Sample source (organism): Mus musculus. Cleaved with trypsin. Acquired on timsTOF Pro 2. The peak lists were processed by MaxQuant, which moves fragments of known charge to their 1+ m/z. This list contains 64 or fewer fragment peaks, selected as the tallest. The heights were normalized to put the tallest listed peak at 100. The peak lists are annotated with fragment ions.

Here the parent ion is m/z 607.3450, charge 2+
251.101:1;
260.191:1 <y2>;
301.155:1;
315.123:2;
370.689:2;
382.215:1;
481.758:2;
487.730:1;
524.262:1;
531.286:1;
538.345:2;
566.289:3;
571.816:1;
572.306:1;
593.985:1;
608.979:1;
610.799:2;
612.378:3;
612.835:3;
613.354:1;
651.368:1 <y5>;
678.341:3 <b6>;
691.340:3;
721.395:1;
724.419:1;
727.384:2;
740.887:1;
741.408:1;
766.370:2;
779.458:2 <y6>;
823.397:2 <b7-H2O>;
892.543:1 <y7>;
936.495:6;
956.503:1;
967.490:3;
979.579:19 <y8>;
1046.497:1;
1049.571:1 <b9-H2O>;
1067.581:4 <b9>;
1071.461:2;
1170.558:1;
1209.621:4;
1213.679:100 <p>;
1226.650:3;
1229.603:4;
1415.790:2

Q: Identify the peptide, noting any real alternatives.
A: SFSLKDYLIK
Confidence: high
Alternative assignments: none found